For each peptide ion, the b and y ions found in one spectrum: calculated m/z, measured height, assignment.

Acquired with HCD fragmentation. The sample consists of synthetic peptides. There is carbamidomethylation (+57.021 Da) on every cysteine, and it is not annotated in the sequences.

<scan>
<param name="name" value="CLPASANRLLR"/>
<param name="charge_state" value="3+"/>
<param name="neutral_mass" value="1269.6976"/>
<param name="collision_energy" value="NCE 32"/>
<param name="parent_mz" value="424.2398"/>
<mz_array>175.119 274.122 288.203 415.254 450.772 499.299 555.841</mz_array>
<intensity_array>120 40 60 50 120 999 20</intensity_array>
<label>"y1" "b2" "y2" "y7(2+)" "y8(2+)" "y9(2+)" "y10(2+)"</label>
</scan>

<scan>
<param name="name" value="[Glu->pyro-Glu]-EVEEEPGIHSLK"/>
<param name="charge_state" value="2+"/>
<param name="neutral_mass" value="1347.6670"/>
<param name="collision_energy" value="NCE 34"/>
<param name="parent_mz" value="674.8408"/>
<mz_array>147.113 211.108 260.197 340.150 347.229 376.227 469.193 484.288 597.372 598.235 654.393 751.446 880.489 1002.453 1009.531 1138.574 1202.569</mz_array>
<intensity_array>120 200 40 290 150 200 110 230 30 30 110 999 100 30 70 30 10</intensity_array>
<label>"y1" "b2" "y2" "b3" "y3" "y7(2+)" "b4" "y4" "y5" "b5" "y6" "y7" "y8" "b9" "y9" "y10" "b11"</label>
</scan>

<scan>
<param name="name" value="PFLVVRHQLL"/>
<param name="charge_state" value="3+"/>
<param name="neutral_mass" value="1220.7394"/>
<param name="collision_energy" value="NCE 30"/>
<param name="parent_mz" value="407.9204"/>
<mz_array>132.102 245.128 245.186 356.729 358.213 425.258 432.774 457.281 489.288 562.851 666.405 712.450 765.473 849.509 864.541 977.625</mz_array>
<intensity_array>476 642 999 119 380 785 131 131 820 143 166 274 297 369 392 83</intensity_array>
<label>"y1" "b2" "y2" "b6(2+)" "b3" "b7(2+)" "y7(2+)" "b4" "b8(2+)" "y9(2+)" "y5" "b6" "y6" "b7" "y7" "y8"</label>
</scan>

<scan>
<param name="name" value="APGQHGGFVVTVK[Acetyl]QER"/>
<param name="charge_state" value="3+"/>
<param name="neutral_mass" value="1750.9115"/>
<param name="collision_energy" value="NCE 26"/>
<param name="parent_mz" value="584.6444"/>
<mz_array>175.119 301.666 304.162 351.201 401.725 426.212 432.220 451.259 475.746 491.236 526.270 575.804 602.326 605.279 699.878 701.394 752.347 792.418 802.442 840.944 851.416 901.510 950.484 1000.579 1051.532 1150.600</mz_array>
<intensity_array>60 70 60 150 240 330 220 110 160 20 150 20 729 10 10 430 220 20 999 20 589 270 280 10 90 40</intensity_array>
<label>"y1" "y4(2+)" "y2" "y5(2+)" "y6(2+)" "b9(2+)" "y3" "y7(2+)" "b10(2+)" "b5" "b11(2+)" "b12(2+)" "y4" "b7" "y12(2+)" "y5" "b8" "y14(2+)" "y6" "y15(2+)" "b9" "y7" "b10" "y8" "b11" "b12"</label>
</scan>

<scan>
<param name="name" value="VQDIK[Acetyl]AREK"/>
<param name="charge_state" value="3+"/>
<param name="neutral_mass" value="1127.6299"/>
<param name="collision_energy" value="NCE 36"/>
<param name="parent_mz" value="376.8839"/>
<mz_array>147.113 276.155 337.203 343.161 393.745 432.257 451.259 503.294 673.399 786.483 901.510</mz_array>
<intensity_array>70 30 200 30 90 170 30 809 999 170 110</intensity_array>
<label>"y1" "y2" "y5(2+)" "b3" "y6(2+)" "y3" "y7(2+)" "y4" "y5" "y6" "y7"</label>
</scan>

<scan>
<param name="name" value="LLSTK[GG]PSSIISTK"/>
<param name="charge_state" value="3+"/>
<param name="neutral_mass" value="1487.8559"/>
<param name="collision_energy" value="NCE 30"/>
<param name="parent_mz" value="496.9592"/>
<mz_array>147.113 227.175 248.160 314.207 335.193 416.742 448.277 537.811 588.335 631.851 648.393 657.393 688.393 735.425 832.477 928.510 1074.615</mz_array>
<intensity_array>60 270 50 30 210 150 190 330 70 160 100 40 60 150 999 30 40</intensity_array>
<label>"y1" "b2" "y2" "b3" "y3" "y8(2+)" "y4" "y9(2+)" "y10(2+)" "y11(2+)" "y6" "b5" "y12(2+)" "y7" "y8" "b8" "y9"</label>
</scan>

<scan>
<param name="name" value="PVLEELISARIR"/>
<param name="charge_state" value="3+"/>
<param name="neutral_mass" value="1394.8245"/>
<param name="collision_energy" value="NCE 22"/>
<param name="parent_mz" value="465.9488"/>
<mz_array>175.119 197.128 310.213 414.774 479.296 543.817 600.359 649.893</mz_array>
<intensity_array>10 170 30 30 50 160 999 240</intensity_array>
<label>"y1" "b2" "b3" "y7(2+)" "y8(2+)" "y9(2+)" "y10(2+)" "y11(2+)"</label>
</scan>